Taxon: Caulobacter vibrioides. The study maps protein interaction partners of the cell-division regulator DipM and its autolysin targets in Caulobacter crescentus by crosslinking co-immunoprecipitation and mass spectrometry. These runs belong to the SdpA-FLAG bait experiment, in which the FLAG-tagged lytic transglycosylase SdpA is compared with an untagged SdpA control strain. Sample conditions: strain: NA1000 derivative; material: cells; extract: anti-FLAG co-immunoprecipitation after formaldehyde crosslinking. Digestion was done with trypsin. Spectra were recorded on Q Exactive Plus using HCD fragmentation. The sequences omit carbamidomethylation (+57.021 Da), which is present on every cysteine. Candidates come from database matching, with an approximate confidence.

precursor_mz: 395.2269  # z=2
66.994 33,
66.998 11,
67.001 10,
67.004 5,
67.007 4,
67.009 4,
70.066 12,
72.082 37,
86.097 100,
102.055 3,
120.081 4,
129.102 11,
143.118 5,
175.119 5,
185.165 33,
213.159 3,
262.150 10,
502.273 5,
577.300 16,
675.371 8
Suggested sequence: VISLDSR
Probability: 80%
Neutral mass: 788.439 Da
Labelled peaks: immonium V = 72.082; immonium L/I = 86.097; y(1) = 175.119; a(2) = 185.165; b(2) = 213.159; y(2) = 262.150; y(5) = 577.300